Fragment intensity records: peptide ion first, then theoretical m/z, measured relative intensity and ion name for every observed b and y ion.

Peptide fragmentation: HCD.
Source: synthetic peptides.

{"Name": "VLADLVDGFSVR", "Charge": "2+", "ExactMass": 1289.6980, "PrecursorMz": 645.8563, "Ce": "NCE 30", "data": [[175.119,90,"y1"],[213.160,679,"b2"],[274.187,20,"y2"],[284.197,110,"b3"],[361.219,80,"y3"],[399.224,300,"b4"],[508.288,40,"y4"],[512.308,130,"b5"],[565.309,400,"y5"],[596.322,10,"y11 2+"],[611.376,30,"b6"],[680.336,709,"y6"],[779.405,669,"y7"],[892.489,290,"y8"],[1007.516,420,"y9"],[1078.553,999,"y10"],[1191.637,80,"y11"]]}

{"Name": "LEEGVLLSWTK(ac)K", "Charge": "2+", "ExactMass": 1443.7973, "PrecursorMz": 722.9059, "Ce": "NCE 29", "data": [[147.113,60,"y1"],[243.134,609,"b2"],[317.218,150,"y2"],[372.177,130,"b3"],[418.266,220,"y3"],[429.198,140,"b4"],[459.276,10,"y7 2+"],[528.266,160,"b5"],[601.843,20,"y10 2+"],[604.345,220,"y4"],[641.350,110,"b6"],[691.377,769,"y5"],[754.435,40,"b7"],[804.461,679,"y6"],[841.467,10,"b8"],[917.545,999,"y7"],[1016.614,120,"y8"],[1073.635,400,"y9"],[1202.678,500,"y10"],[1331.721,50,"y11"]]}

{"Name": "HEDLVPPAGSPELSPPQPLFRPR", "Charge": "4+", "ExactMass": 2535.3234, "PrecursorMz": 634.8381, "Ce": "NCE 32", "data": [[175.119,20,"y1"],[267.109,80,"b2"],[272.172,30,"y2"],[346.174,100,"b6 2+"],[369.886,20,"y9 3+"],[382.136,100,"b3"],[393.243,20,"y6 2+"],[394.701,20,"b7 2+"],[430.219,10,"b8 2+"],[495.220,310,"b4"],[505.798,70,"y8 2+"],[511.956,250,"y13 3+"],[554.325,509,"y9 2+"],[594.288,999,"b5"],[597.841,420,"y10 2+"],[616.004,90,"y17 3+"],[648.355,529,"y18 3+"],[654.383,420,"y11 2+"],[691.341,40,"b6"],[718.904,220,"y12 2+"],[767.430,639,"y13 2+"],[785.478,60,"y6"],[810.946,50,"y14 2+"],[839.457,150,"y15 2+"],[859.431,30,"b8"],[874.976,100,"y16 2+"],[916.452,40,"b9"],[923.502,250,"y17 2+"],[972.029,40,"y18 2+"],[1003.484,60,"b10"],[1010.589,20,"y8"],[1107.642,20,"y9"]]}

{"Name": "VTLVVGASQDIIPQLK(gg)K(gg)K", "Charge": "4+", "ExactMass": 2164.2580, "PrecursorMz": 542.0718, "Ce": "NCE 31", "data": [[147.113,60,"y1"],[201.123,200,"b2"],[314.207,90,"b3"],[389.251,30,"y2"],[413.276,140,"b4"],[485.296,999,"y6 2+"],[509.295,30,"y11 3+"],[541.838,390,"y7 2+"],[569.366,60,"b6"],[598.380,20,"y8 2+"],[631.389,80,"y3"],[640.403,60,"b7"],[655.893,120,"y9 2+"],[719.922,30,"y10 2+"],[744.473,80,"y4"],[763.438,30,"y11 2+"],[827.468,50,"y13 2+"],[872.531,50,"y5"],[877.002,50,"y14 2+"],[969.584,649,"y6"],[1082.668,60,"y7"]]}

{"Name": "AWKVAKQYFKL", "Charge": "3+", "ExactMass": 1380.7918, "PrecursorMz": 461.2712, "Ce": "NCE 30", "data": [[132.102,240,"y1"],[258.124,410,"b2"],[260.197,360,"y2"],[386.219,50,"b3"],[406.742,30,"b7 2+"],[407.265,140,"y3"],[413.745,80,"y6 2+"],[449.263,110,"y7 2+"],[485.287,170,"b4"],[488.274,30,"b8 2+"],[498.797,340,"y8 2+"],[556.324,110,"b5"],[561.808,30,"b9 2+"],[562.845,999,"y9 2+"],[570.329,230,"y4"],[625.856,40,"b10 2+"],[655.885,260,"y10 2+"],[684.419,50,"b6"],[698.387,130,"y5"],[826.482,70,"y6"],[897.519,190,"y7"],[996.588,140,"y8"],[1122.609,30,"b9"]]}

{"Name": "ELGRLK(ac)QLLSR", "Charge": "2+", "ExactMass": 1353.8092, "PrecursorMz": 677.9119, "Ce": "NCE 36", "data": [[175.119,639,"y1"],[243.134,60,"b2"],[262.151,200,"y2"],[370.227,40,"b6 2+"],[375.235,160,"y3"],[434.256,130,"b7 2+"],[456.257,160,"b4"],[488.319,180,"y4"],[490.798,120,"b8 2+"],[556.849,70,"y9 2+"],[569.341,50,"b5"],[613.391,999,"y10 2+"],[616.378,370,"y5"],[739.446,180,"b6"],[786.483,350,"y6"],[867.505,290,"b7"],[899.567,500,"y7"],[980.589,290,"b8"],[1093.673,180,"b9"],[1180.705,240,"b10"]]}

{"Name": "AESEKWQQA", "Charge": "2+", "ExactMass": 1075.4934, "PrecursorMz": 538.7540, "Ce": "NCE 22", "data": [[201.087,999,"b2"],[218.114,290,"y2"],[288.119,90,"b3"],[346.172,50,"y3"],[417.162,70,"b4"],[430.201,140,"b7 2+"],[438.714,290,"y7 2+"],[494.230,549,"b8 2+"],[503.235,60,"y8 2+"],[532.251,60,"y4"],[545.257,60,"b5"],[660.346,110,"y5"],[731.336,100,"b6"],[789.389,100,"y6"],[859.394,779,"b7"],[876.421,949,"y7"],[987.453,20,"b8"],[1005.464,10,"y8"]]}

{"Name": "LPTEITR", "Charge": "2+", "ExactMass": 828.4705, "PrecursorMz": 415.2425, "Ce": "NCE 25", "data": [[211.144,60,"b2"],[276.167,20,"y2"],[310.174,20,"y5 2+"],[358.701,999,"y6 2+"],[389.251,50,"y3"],[518.293,80,"y4"],[619.341,280,"y5"],[716.394,190,"y6"]]}

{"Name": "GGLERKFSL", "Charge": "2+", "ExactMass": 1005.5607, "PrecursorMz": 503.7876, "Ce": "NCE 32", "data": [[115.050,108,"b2"],[132.102,323,"y1"],[219.134,953,"y2"],[228.134,200,"b3"],[325.703,46,"y5 2+"],[366.202,92,"y3"],[390.224,154,"y6 2+"],[394.724,953,"b7 2+"],[438.240,907,"b8 2+"],[446.766,323,"y7 2+"],[475.277,369,"y8 2+"],[494.297,92,"y4"],[513.278,215,"b5"],[641.373,999,"b6"],[650.398,338,"y5"],[779.441,615,"y6"],[788.441,584,"b7"],[875.473,138,"b8"],[892.525,108,"y7"]]}

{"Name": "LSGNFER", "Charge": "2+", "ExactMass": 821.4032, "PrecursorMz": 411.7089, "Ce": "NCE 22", "data": [[175.119,30,"y1"],[201.123,300,"b2"],[304.162,30,"y2"],[355.167,50,"y6 2+"],[372.188,20,"b4"],[451.230,70,"y3"],[565.273,60,"y4"],[622.294,869,"y5"],[709.326,999,"y6"]]}

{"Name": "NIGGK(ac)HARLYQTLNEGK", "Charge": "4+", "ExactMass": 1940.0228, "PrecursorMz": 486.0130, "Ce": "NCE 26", "data": [[147.113,50,"y1"],[204.134,60,"y2"],[228.134,70,"b2"],[285.156,20,"b3"],[447.220,110,"y4"],[533.958,20,"y13 3+"],[552.965,30,"y14 3+"],[560.304,40,"y5"],[571.973,999,"y15 3+"],[609.667,90,"y16 3+"],[611.333,40,"y10 2+"],[646.852,40,"y11 2+"],[661.352,50,"y6"],[691.370,40,"b12 2+"],[715.381,70,"y12 2+"],[789.410,10,"y7"]]}